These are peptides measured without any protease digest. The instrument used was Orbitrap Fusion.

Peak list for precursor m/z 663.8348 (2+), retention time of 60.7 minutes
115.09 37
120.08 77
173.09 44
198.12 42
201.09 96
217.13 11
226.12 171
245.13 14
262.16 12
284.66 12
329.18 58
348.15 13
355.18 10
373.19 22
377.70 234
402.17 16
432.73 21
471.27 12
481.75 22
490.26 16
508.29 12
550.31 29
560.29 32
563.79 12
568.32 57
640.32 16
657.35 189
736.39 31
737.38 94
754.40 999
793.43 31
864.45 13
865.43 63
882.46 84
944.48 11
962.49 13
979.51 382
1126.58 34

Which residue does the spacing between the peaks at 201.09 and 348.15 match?
Gap: 147.06 | Match: phenylalanine (F) | Residue mass: 147.07

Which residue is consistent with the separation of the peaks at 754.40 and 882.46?
The gap equals 128.06 and corresponds to glutamine (Q), which has a residue mass of 128.06.

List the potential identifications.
{"AEFPQPPGAARW": "99%"}

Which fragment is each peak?
120.08 is imm F, 173.09 is a2, 198.12 is int PQ-CO, 201.09 is b2, 217.13 is int FP-CO, 226.12 is int PQ, 245.13 is int FP, 329.18 is y6++, 348.15 is b3, 373.19 is int FPQ, 377.70 is y7++, 481.75 is y9-NH3++, 490.26 is y9++, 550.31 is int PPGAAR, 560.29 is y5, 563.79 is y10++, 640.32 is y6-NH3, 657.35 is y6, 737.38 is y7-NH3, 754.40 is y7, 865.43 is y8-NH3, 882.46 is y8, 962.49 is y9-NH3, 979.51 is y9, 1126.58 is y10